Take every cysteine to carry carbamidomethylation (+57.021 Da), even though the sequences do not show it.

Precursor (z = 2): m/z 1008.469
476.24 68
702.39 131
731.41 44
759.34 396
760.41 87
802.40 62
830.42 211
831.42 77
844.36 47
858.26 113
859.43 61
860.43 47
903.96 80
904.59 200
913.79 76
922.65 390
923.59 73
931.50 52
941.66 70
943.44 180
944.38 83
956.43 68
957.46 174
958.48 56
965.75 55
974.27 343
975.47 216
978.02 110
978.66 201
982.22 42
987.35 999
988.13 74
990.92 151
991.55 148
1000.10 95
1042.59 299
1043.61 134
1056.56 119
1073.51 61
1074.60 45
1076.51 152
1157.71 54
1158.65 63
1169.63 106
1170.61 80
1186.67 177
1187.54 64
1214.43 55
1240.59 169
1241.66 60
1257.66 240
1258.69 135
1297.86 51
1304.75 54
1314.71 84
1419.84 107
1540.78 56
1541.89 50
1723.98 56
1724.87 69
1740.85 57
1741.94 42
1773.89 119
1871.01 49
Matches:
#1 [Carbamyl]-EERMAAQDVLAGPEAEEK (80%)
Observed mass: 2014.923 Da
Peaks accounted for:
476.24 68 y_4+
702.39 131 y_6+
731.41 44 b_6+
759.34 396 y_7+
760.41 87 y_7+ M+1
802.40 62 unassigned
830.42 211 y_8+
831.42 77 unassigned
844.36 47 unassigned
858.26 113 y_16++
859.43 61 b_7+
860.43 47 unassigned
903.96 80 unassigned
904.59 200 unassigned
913.79 76 unassigned
922.65 390 y_17++
923.59 73 unassigned
931.50 52 unassigned
941.66 70 unassigned
943.44 180 y_9+
944.38 83 y_9+ M+1
956.43 68 b_8-H2O+
957.46 174 b_8-NH3+
958.48 56 b_8-NH3+ M+1
965.75 55 unassigned
974.27 343 b_8+
975.47 216 unassigned
978.02 110 unassigned
978.66 201 unassigned
982.22 42 unassigned
987.35 999 unassigned
988.13 74 unassigned
990.92 151 unassigned
991.55 148 unassigned
1000.10 95 unassigned
1042.59 299 y_10+
1043.61 134 y_10+ M+1
1056.56 119 b_9-NH3+
1073.51 61 b_9+
1074.60 45 b_9+ M+1
1076.51 152 unassigned
1157.71 54 y_11+
1158.65 63 a_10+
1169.63 106 b_10-NH3+
1170.61 80 b_10-NH3+ M+1
1186.67 177 b_10+
1187.54 64 b_10+ M+1
1214.43 55 unassigned
1240.59 169 b_11-NH3+
1241.66 60 b_11-NH3+ M+1
1257.66 240 b_11+
1258.69 135 b_11+ M+1
1297.86 51 unassigned
1304.75 54 unassigned
1314.71 84 b_12+
1419.84 107 unassigned
1540.78 56 unassigned
1541.89 50 unassigned
1723.98 56 unassigned
1724.87 69 unassigned
1740.85 57 b_16+
1741.94 42 b_16+ M+1
1773.89 119 unassigned
1871.01 49 unassigned

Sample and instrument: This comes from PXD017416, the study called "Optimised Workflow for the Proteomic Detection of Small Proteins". Source species: Bacillus subtilis subsp. subtilis str. 168. The protease here was trypsin. Tandem mass spectra were obtained by CID. Fragments were measured at unit resolution, so match them within 0.5 m/z.